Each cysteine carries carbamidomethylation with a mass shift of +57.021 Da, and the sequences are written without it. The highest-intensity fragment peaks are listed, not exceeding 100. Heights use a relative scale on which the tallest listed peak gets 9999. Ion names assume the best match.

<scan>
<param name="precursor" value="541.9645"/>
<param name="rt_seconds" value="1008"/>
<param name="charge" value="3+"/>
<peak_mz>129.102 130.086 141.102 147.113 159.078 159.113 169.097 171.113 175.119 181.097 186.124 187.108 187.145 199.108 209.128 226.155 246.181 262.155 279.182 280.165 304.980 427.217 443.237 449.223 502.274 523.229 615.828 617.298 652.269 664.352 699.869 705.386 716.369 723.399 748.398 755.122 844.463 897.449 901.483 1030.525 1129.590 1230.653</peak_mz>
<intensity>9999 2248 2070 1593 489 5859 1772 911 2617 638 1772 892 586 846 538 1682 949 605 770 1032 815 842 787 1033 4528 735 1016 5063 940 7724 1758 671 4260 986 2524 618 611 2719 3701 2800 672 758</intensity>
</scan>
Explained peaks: internal-PA-CO at 141.102 | internal-PA at 169.097 | internal-PT-CO at 171.113 | y1 at 175.119 | internal-PT-H2O at 181.097 | internal-GK at 186.124 | internal-PT at 199.108 | b2-NH3 at 209.128 | b2 at 226.155 | b3-H2O at 279.182 | b3-NH3 at 280.165 | internal-PTVE at 427.217 | y12 3+ at 443.237 | y4 at 502.274 | y11 2+ at 615.828 | y5 at 617.298 | y12 2+ at 664.352 | y13 2+ at 699.869 | b7-H2O at 705.386 | y6 at 716.369 | b7 at 723.399 | y14 2+ at 748.398 | y7 at 844.463 | y8 at 901.483 | y9 at 1030.525 | y10 at 1129.590 | y11 at 1230.653
Interpretation: KPAPTVEGKVDQAQR
Estimated confidence: 0.99
Elemental formula: C69H118N22O23
Precursor mass error: -1.4 ppm
Share of listed intensity explained: 64%
Cleavages seen: 12 of 14
Organism: Dreissena polymorpha
Measured neutral mass: 1622.872 Da
Order not fixed by the main ion series: Q12-Q14

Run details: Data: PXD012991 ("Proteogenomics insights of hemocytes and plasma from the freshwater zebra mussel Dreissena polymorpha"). This one is from Dreissena polymorpha. Enzyme used for proteolysis: trypsin. Analysis was carried out on Q Exactive.